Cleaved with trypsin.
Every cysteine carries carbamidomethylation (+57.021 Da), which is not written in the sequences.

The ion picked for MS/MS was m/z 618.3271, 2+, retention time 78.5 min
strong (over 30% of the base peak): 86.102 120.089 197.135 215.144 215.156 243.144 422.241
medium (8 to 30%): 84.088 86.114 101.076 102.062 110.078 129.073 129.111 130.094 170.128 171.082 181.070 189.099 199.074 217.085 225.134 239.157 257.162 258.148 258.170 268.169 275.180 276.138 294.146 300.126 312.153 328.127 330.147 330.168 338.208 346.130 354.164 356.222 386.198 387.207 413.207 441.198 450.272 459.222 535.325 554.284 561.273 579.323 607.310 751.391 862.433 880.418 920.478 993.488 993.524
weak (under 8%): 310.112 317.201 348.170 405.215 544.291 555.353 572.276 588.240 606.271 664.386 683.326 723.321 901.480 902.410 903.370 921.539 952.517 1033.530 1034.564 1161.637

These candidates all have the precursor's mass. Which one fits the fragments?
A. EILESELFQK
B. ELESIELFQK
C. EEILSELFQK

EILESELFQK, choice A. Matches (b and y ions) = 9 for A, 7 for B and 6 for C.

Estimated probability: 0.99
Marked peaks: 275.18 y2 | 422.24 y3 | 535.33 y4 | 664.39 y5 | 751.39 y6 | 880.42 y7 | 993.52 y8 | 356.22 b3 | 572.28 b5 | 257.16 y2-H2O | 258.15 y2-NH3 | 405.22 y3-NH3 | 862.43 y7-H2O | 338.21 b3-H2O | 554.28 b5-H2O | 683.33 b6-H2O | 215.14 a2 | 544.29 a5 | 312.15 int. LES-H2O | 330.17 int. LES | 346.13 int. ESE